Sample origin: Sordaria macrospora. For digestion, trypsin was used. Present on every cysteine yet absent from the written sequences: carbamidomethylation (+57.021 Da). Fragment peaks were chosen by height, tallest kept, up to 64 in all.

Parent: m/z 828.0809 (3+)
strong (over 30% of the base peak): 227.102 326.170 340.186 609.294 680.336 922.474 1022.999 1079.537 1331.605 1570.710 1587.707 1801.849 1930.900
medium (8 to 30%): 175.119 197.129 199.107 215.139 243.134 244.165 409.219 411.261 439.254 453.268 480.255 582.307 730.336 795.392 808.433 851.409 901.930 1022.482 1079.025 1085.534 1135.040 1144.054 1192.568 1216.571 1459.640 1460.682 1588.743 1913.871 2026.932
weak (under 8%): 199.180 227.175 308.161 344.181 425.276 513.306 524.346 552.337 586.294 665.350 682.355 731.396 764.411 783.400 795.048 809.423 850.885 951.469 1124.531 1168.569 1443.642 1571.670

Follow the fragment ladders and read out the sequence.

The precursor at m/z 828.0809, charge 3+, has a neutral mass of 2481.221 Da.

Series: y; read from: C-terminus; start: water plus a proton (19.018):
y1 175.119: +156.101 = R
y3 409.219: +234.100 = possibly A + Y, or F + S, or H + P (order not shown)
y4 480.255: +71.036 = A
y5 609.294: +129.039 = E
y6 680.336: +71.042 = A
y7 808.433: +128.097 = K
y8 922.474: +114.041 = N
y9 1085.534: +163.060 = Y
y10 1216.571: +131.037 = M
y11 1331.605: +115.034 = D
y13 1587.707: +256.102 = a mass that would fit Q + Q
y15 1801.849: +214.142 = possibly L/I + T (order not shown)
y16 1930.900: +129.051 = E
Remainder from the last y ion to MH+: 551.33 = residues left unassigned

b series | from N-terminus | start H+ (1.007):
b2 197.129: +196.122 = possibly P + V (order not shown)
b3 326.170: +129.041 = E
b4 439.254: +113.084 = L/I
b5 552.337: +113.083 = L/I

Reading, N- to C-terminus: <196.122>ELLE<214.142><256.102>DMYNKAEA<234.100>R (unresolved stretches are given as masses). L is written for L/I.

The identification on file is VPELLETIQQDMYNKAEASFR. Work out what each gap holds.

196.122 = VP (calculated 196.121)
214.142 = TI (calculated 214.132)
256.102 = QQ (calculated 256.117)
234.100 = SF (calculated 234.100)
Total: 2481.221 Da calculated, 2481.221 Da from the precursor.

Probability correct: 0.99
Assigned peaks:
175.12  y1
409.22  y3
480.26  y4
609.29  y5
680.34  y6
808.43  y7
922.47  y8
1085.53  y9
1216.57  y10
1331.61  y11
1459.64  y12
730.34  y12++
1587.71  y13
1801.85  y15
1930.90  y16
1022.48  y17++
1079.03  y18++
197.13  b2
326.17  b3
439.25  b4
552.34  b5
1570.71  y13-NH3
1913.87  y16-NH3
2026.93  y17-NH3
1135.04  y19-NH3++
308.16  b3-H2O
764.41  b7-H2O
411.26  a4
524.35  a5
199.11  internal-PE-CO
199.18  internal-LL-CO
215.14  internal-TI
227.10  internal-PE
227.18  internal-LL
243.13  internal-EL
340.19  internal-PEL
344.18  internal-LET
453.27  internal-PELL